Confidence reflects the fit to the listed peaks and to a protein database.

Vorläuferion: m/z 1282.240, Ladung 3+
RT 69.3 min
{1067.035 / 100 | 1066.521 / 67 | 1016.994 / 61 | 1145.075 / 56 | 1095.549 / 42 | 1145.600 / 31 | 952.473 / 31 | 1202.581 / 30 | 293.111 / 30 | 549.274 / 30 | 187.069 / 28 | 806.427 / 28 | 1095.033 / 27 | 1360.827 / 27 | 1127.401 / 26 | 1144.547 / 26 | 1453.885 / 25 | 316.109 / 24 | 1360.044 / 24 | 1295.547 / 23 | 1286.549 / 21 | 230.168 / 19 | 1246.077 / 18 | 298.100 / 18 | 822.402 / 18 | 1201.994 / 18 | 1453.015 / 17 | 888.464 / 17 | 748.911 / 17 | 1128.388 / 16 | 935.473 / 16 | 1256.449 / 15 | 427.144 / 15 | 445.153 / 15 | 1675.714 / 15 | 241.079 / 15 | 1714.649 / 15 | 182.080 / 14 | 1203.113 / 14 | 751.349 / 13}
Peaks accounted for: y1+ 182.08 | y2-H2O+ 293.11 | EGE-H2O internal 298.10 | EGE internal 316.11 | EGEE internal 445.15 | b2+ 549.27 | b8++ 748.91 | b4+ 751.35 | b9++ 806.43 | b5+ 822.40 | b6+ 935.47 | b11++ 952.47 | b12++ 1016.99 | b13++ 1066.52 | b14++ 1095.03 | y10+ 1127.40 | y11+ 1256.45
Possible peptides:
* [+304.2071]-EDMAALEK[+304.2071]DYEEVGVDSVEGEGEEEGEEY, 90%
Modifications: a TMTpro tag on the N-terminus and a TMTpro tag on K8
Backbone bonds with an ion: 13 of 28
Precursor neutral mass: 3843.698 Da
Order not fixed by the main ion series: E1-D2, M3-A4, E7-K8, Y10-E11, V15-V18, G20-E28

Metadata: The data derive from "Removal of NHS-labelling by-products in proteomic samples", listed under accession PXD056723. Species in the dataset: Homo sapiens and Bos taurus. Conditions of this sample: strain: Expi293; material: cell line tryptic peptides; treatment: Tris quench. Proteins were cut into peptides with trypsin. Instrument and fragmentation method: Orbitrap Ascend, HCD.